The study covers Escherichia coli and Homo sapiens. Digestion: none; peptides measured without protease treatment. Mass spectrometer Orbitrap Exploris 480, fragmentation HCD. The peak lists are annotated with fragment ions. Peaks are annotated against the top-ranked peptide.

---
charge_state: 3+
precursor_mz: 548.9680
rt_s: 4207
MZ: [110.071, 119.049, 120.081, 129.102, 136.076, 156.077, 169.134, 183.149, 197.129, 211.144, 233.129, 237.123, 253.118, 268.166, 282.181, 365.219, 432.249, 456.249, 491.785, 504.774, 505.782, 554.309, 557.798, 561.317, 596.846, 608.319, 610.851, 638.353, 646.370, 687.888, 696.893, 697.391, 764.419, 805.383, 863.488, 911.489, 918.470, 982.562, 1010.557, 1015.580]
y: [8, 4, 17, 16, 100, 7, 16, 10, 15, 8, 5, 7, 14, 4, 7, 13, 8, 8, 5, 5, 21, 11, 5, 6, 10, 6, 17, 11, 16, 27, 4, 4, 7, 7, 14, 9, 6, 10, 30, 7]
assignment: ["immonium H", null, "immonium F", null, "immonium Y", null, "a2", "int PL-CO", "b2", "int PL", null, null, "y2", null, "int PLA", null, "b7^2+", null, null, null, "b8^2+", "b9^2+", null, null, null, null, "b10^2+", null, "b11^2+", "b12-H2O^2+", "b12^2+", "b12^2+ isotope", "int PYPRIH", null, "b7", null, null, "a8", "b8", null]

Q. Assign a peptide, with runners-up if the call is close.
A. VPYPRIHFPLATYA [high, 99%]

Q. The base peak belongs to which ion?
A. The peak at m/z 136.076 is the ion immonium Y, which here means the immonium ion of tyrosine.